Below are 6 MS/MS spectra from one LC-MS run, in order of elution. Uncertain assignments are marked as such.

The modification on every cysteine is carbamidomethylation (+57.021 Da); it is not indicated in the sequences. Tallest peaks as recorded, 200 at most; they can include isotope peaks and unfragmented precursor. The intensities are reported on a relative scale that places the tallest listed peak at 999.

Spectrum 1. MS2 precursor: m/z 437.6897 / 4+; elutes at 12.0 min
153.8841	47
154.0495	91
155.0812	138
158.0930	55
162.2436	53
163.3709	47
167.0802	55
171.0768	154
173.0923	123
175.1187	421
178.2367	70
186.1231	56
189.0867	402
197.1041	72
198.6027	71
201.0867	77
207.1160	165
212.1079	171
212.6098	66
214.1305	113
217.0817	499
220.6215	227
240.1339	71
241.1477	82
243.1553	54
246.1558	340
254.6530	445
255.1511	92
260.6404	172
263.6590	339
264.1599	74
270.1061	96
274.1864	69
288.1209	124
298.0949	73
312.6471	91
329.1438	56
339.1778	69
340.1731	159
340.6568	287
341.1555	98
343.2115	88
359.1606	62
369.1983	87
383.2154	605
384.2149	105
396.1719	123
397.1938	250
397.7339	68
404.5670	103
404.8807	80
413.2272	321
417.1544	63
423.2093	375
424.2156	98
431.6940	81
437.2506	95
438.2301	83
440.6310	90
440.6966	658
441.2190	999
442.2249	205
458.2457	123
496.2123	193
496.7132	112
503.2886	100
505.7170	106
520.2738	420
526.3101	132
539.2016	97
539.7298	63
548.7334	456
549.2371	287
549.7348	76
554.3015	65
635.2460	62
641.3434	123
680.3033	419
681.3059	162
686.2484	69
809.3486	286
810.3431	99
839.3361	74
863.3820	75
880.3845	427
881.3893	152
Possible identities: {"GRGS[Phospho]TISEAECHHAR": "highly likely", "GRGST[Phospho]ISEAECHHAR": "less likely"}
Localization is not certain.
Observed mass: 1746.730 Da
Labelled peaks (best match): y1-17 (158.0930); internal EA-28 (173.0923); y1 (175.1187); internal SE-28 (189.0867); b2-17 (197.1041); internal EA (201.0867); b2 (214.1305); internal SE (217.0817); a3 (243.1553); y2 (246.1558); y4^2 (260.6404); b5^2 (270.1061); internal SEA (288.1209); internal CH (298.0949); b4-98 (340.1731); y5^2 (340.6568); y5^2 13C (341.1555); y3 (383.2154); y3 13C (384.2149); y6-18^2 (396.1719); y7-18^2 (431.6940); y7^2 (440.6966); b5-98 (441.2190); b5-98 13C (442.2249); y8-18^2 (496.2123); y8-18^2 13C (496.7132); y4 (520.2738); b5 (539.2016); y9-18^2 (539.7298); y9^2 (548.7334); y9^2 13C (549.2371); y9^2 13C2 (549.7348); b6-98 (554.3015); b7-98 (641.3434); y5 (680.3033); y5 13C (681.3059); y6 (809.3486); y7 (880.3845); y7 13C (881.3893)

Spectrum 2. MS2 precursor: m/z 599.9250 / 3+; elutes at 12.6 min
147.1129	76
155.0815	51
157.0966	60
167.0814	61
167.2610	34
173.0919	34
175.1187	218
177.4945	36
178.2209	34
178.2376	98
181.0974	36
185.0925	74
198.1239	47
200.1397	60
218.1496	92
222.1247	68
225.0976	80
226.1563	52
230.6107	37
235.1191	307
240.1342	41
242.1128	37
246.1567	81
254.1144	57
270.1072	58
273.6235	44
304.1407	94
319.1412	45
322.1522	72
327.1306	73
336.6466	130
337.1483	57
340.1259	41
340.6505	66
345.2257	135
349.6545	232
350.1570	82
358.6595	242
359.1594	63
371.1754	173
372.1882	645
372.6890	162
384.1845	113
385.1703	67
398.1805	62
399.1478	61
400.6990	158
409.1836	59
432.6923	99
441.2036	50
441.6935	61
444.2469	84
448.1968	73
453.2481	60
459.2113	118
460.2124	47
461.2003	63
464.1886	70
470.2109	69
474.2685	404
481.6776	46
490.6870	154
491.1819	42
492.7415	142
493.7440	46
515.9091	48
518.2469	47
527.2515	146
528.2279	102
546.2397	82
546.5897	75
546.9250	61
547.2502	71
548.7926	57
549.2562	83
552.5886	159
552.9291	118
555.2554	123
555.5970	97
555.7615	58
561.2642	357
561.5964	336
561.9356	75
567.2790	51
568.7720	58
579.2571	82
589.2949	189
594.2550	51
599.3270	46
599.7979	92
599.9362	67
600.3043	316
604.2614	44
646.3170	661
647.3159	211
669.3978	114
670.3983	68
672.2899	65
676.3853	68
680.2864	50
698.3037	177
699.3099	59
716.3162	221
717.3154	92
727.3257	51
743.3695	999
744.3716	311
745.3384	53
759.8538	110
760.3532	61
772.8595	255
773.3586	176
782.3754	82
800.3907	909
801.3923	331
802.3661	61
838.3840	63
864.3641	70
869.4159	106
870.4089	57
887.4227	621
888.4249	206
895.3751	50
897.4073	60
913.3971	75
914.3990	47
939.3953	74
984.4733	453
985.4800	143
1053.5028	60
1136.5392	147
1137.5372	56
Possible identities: {"HPSHSTS[Phospho]PSGPGDEVAR": "highly likely"}
Observed mass: 1796.753 Da
Labelled peaks: internal GP (155.0815); internal PS-28 (157.0966); internal PS-18 (167.0814); y1 (175.1187); internal PS (185.0925); internal SH (225.0976); b2 (235.1191); internal PSG (242.1128); y2 (246.1567); internal PGD (270.1072); b5^2 (273.6235); b3-18 (304.1407); b3 (322.1522); internal GPGD (327.1306); y3 (345.2257); b7-98^2 (358.6595); b7-98^2 13C (359.1594); y7^2 (372.1882); y7^2 13C (372.6890); y8^2 (400.6990); internal PSHS (409.1836); b4-18 (441.2036); b4 (459.2113); b4 13C (460.2124); y4 (474.2685); b9-18^2 (490.6870); y10^2 (492.7415); a5 (518.2469); y11-98^2 (527.2515); b5-18 (528.2279); b5 (546.2397); y5 (589.2949); y6 (646.3170); y6 13C (647.3159); b7-98 (716.3162); b7-98 13C (717.3154); y7 (743.3695); y7 13C (744.3716); y8-18 (782.3754); y8 (800.3907); y8 13C (801.3923); y9-18 (869.4159); y9 (887.4227); y9 13C (888.4249); y10 (984.4733); y10 13C (985.4800); y11-98 (1053.5028)

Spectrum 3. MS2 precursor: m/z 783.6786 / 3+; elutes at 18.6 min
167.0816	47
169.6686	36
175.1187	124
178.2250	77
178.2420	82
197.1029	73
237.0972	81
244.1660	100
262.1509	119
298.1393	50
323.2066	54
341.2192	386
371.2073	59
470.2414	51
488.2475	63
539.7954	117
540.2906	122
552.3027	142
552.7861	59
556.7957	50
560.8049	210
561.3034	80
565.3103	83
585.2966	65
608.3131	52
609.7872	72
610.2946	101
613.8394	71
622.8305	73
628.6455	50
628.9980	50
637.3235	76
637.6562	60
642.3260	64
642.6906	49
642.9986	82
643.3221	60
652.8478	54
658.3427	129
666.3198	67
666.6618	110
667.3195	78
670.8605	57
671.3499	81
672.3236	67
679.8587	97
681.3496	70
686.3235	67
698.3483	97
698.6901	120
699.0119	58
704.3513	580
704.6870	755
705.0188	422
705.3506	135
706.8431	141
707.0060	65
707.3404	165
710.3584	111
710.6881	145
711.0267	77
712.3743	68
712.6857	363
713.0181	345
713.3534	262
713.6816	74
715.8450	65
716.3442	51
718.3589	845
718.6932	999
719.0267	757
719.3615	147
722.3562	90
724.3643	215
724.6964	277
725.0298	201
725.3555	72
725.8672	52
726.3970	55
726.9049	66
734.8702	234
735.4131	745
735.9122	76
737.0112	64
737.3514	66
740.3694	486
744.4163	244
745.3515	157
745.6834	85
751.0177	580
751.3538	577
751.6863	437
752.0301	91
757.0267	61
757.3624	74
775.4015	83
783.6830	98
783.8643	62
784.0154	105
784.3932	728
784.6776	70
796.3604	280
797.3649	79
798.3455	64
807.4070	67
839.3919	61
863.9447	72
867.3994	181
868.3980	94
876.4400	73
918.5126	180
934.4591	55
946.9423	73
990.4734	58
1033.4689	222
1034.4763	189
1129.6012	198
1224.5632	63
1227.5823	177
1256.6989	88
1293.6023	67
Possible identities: {"[Acetyl]-ADRGGPAEAPS[Phospho]PRGS[Phospho]PRPESR": "highly likely"}
Observed mass: 2348.014 Da
Labelled peaks: y1 (175.1187); y2 (262.1509); y6^2 (371.2073); y4-18 (470.2414); y4 (488.2475); y10-98^2 (560.8049); y10-98^2 13C (561.3034); y10^2 (609.7872); y10^2 13C (610.2946); b7 (667.3195); b14-98^2 (672.3236); y6-17 (724.3643); precursor-98^3 (751.0177); precursor-98^3 13C (751.3538); precursor-98^3 13C2 (751.6863); precursor^3 (783.6830); precursor^3 13C (784.0154); b8 (796.3604); b8 13C (797.3649); b9 (867.3994); b9 13C (868.3980); b11-98 (1033.4689); b11-98 13C (1034.4763)

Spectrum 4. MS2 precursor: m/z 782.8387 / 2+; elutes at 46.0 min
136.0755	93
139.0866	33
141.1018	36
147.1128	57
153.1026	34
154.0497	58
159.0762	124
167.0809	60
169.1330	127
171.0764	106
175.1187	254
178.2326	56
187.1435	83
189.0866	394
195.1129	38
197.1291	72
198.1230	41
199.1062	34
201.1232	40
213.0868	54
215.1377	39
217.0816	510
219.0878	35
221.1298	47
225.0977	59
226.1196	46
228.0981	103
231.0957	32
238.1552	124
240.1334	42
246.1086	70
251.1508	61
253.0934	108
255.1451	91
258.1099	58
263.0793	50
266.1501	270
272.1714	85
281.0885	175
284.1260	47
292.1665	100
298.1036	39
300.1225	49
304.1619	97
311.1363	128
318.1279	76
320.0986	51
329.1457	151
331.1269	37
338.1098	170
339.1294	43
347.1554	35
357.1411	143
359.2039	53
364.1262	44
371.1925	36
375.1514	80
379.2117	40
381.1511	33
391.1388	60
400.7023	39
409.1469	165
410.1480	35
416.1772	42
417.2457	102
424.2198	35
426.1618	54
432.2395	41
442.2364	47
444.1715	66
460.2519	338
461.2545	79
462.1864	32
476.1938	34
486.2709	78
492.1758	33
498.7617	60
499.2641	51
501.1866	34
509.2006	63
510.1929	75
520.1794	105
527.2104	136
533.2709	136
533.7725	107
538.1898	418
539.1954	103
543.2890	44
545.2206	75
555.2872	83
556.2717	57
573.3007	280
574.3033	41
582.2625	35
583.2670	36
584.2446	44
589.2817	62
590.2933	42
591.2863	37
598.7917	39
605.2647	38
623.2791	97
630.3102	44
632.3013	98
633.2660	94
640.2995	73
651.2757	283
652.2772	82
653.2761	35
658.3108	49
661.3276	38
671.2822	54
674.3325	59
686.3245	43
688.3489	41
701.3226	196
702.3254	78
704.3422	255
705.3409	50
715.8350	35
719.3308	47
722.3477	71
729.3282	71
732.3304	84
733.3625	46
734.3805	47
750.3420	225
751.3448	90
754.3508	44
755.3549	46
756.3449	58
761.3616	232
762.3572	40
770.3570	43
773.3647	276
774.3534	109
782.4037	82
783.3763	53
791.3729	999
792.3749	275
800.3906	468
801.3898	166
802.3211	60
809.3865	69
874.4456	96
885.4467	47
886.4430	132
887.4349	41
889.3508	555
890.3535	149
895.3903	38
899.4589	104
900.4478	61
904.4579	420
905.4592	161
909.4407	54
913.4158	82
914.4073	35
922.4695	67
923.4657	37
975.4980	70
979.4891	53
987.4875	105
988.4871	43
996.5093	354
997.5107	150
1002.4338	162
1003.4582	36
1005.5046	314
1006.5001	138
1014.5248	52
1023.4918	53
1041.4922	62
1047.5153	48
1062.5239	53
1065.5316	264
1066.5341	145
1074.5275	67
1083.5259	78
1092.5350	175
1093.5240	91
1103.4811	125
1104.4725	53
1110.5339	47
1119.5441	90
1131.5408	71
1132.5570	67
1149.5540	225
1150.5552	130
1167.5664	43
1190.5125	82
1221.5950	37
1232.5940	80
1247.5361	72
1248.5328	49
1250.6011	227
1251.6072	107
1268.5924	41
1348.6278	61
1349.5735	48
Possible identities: {"SETGSTISMSS[Phospho]LER": "more likely than not", "SETGSTISMS[Phospho]SLER": "less likely"}
Localization is not certain.
Observed mass: 1563.663 Da
Labelled peaks (best match): y1 (175.1187); a2 (189.0866); b2 (217.0816); internal TGS-18 (228.0981); internal TGS (246.1086); b3-18 (300.1225); y2 (304.1619); b3 (318.1279); a4 (347.1554); b4-18 (357.1411); b4 (375.1514); y3 (417.2457); b5-18 (444.1715); b5 (462.1864); y4-98 (486.2709); b6-18 (545.2206); y5-98 (573.3007); y5-98 13C (574.3033); y4 (584.2446); b7-18 (658.3108); y5 (671.2822); y6-98 (704.3422); y6-98 13C (705.3409); y7-98 (791.3729); y7-98 13C (792.3749); y6 (802.3211); y7 (889.3508); y7 13C (890.3535); y8-98 (904.4579); y8-98 13C (905.4592); y8 (1002.4338); y9-98 (1005.5046); y9-98 13C (1006.5001); y10-98 (1092.5350); y9 (1103.4811); y11-98 (1149.5540); y11-98 13C (1150.5552); y10 (1190.5125); y11 (1247.5361); y11 13C (1248.5328); y12-98 (1250.6011); y12-98 13C (1251.6072)

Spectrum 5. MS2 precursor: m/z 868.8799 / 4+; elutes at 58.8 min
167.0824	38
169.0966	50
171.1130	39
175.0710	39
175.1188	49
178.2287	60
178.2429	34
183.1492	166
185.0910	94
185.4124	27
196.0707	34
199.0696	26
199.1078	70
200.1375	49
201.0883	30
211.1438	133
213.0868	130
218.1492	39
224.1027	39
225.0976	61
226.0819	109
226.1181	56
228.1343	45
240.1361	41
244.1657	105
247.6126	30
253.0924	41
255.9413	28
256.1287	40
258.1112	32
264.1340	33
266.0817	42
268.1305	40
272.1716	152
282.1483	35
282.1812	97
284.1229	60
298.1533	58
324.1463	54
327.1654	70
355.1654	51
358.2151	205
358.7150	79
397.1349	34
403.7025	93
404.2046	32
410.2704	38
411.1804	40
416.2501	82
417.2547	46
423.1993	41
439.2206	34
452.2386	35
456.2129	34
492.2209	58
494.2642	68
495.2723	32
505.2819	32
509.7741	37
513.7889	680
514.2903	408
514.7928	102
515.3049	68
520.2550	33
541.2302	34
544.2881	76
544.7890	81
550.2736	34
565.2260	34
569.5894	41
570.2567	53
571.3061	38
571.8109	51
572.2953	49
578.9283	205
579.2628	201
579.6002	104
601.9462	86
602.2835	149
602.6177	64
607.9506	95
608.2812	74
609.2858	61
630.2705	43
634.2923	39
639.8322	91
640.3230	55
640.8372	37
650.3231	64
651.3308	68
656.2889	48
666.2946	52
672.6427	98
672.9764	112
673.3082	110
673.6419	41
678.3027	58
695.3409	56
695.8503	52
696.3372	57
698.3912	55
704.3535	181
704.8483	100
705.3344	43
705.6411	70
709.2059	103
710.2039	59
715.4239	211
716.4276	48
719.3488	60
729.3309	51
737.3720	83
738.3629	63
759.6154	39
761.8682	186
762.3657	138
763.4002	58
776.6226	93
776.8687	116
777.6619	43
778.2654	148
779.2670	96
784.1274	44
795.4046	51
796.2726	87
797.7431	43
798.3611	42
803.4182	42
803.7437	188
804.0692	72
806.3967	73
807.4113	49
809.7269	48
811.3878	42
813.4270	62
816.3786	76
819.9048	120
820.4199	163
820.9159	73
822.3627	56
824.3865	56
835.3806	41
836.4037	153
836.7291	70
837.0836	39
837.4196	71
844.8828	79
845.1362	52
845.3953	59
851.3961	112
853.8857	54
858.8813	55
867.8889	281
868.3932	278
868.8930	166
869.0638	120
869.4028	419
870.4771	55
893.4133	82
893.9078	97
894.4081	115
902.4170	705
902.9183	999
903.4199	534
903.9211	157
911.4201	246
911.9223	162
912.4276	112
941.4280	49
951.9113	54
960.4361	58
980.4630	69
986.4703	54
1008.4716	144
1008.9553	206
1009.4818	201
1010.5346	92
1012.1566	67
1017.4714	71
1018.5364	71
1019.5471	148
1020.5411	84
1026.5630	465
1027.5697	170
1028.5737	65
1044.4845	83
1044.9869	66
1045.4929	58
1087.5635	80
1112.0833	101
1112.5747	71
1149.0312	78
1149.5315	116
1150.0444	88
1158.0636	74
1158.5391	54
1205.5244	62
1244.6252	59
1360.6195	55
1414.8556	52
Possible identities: {"SSS[Phospho]PTSHWKPLAPDPS[Phospho]DDEHDPVDSISRPR": "about even", "SS[Phospho]SPTSHWKPLAPDPS[Phospho]DDEHDPVDSISRPR": "less likely", "S[Phospho]SSPTSHWKPLAPDPS[Phospho]DDEHDPVDSISRPR": "less likely", "SSSPTS[Phospho]HWKPLAPDPS[Phospho]DDEHDPVDSISRPR": "less likely"}
Localization is not certain.
Observed mass: 3471.490 Da
Labelled peaks (best match): b2 (175.0710); y1 (175.1188); y2 (272.1716); internal PLA (282.1812); internal APD (284.1229); y6^2 (358.2151); y6^2 13C (358.7150); internal SHW (411.1804); internal PTSH (423.1993); internal HWK (452.2386); internal PLAPD (494.2642); internal PLAPD 13C (495.2723); y9^2 (513.7889); y9^2 13C (514.2903); y9^2 13C2 (514.7928); y4 (515.3049); y10^2 (571.3061); y10^2 13C (571.8109); y11^2 (639.8322); y12-18^2 (695.3409); y6-17 (698.3912); y12^2 (704.3535); y6 (715.4239); y6 13C (716.4276); internal PTSHWK (737.3720); y13^2 (761.8682); y13^2 13C (762.3657); y7-17 (813.4270); y15-98^2 (853.8857); y16-98^2 (902.4170); y16-98^2 13C (902.9183); y16-98^2 13C2 (903.4199); y16-98^2 13C3 (903.9211); b9-98 (980.4630); y9 (1026.5630); y9 13C (1027.5697); y9 13C2 (1028.5737); y27^3 (1044.4845)

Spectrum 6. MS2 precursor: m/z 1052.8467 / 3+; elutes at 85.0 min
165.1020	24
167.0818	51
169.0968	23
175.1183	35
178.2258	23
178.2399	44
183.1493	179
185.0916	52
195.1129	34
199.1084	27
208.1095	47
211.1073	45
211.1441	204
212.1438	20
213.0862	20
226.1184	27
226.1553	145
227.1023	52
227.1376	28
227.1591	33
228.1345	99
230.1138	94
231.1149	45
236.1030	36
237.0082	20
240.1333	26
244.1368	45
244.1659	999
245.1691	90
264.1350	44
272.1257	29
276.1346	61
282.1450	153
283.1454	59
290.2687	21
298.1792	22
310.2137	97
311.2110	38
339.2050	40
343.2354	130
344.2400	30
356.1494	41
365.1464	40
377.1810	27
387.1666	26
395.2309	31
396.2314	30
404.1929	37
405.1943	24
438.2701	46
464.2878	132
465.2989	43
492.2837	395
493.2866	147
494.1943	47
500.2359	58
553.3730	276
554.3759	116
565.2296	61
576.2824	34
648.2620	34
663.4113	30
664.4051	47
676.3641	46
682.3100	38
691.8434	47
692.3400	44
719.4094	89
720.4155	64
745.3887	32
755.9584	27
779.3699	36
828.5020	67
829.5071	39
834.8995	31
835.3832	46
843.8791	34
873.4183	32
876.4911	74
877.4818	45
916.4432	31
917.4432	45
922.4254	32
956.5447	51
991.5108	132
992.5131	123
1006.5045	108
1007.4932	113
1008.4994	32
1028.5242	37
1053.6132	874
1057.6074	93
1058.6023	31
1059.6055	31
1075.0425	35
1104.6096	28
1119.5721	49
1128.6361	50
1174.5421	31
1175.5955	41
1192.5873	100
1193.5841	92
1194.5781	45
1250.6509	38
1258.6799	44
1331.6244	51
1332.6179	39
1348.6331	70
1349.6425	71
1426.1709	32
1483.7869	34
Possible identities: {"VQPPSPLPSSIDSNSS[Phospho]PEEATQFQPIVPK": "about even", "VQPPSPLPSSIDSNS[Phospho]SPEEATQFQPIVPK": "less likely", "VQPPSPLPS[Phospho]SIDSNSSPEEATQFQPIVPK": "less likely", "VQPPSPLPSSIDS[Phospho]NSSPEEATQFQPIVPK": "less likely"}
Localization is not certain.
Observed mass: 3155.518 Da
Labelled peaks (best match): b2-17 (211.1073); y2-18 (226.1553); y2-17 (227.1376); y2-18 13C (227.1591); b2 (228.1345); y2 (244.1659); y2 13C (245.1691); internal PPS-18 (264.1350); internal PSS (272.1257); internal PPS (282.1450); internal PPS 13C (283.1454); internal SPL (298.1792); internal PIV (310.2137); internal QPI (339.2050); y3 (343.2354); y3 13C (344.2400); internal TQF (377.1810); internal PSPL (395.2309); internal QFQ (404.1929); internal QPIV (438.2701); internal PPSPL (492.2837); internal PPSPL 13C (493.2866); internal PSSID (500.2359); y5 (553.3730); y5 13C (554.3759); y6-17 (664.4051); b7 (719.4094); b7 13C (720.4155); y7 (828.5020); y7 13C (829.5071); y9 (1057.6074); y9 13C (1058.6023); y9 13C2 (1059.6055); y10 (1128.6361); y13 (1483.7869)

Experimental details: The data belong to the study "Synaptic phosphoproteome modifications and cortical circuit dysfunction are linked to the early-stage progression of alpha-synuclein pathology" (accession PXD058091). Species: Mus musculus. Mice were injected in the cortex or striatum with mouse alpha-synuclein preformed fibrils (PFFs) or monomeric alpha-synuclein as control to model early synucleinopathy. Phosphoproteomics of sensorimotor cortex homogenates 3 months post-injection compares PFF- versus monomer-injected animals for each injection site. The sample was digested using trypsin. MS2 spectra: HCD, acquired on Orbitrap Fusion Lumos.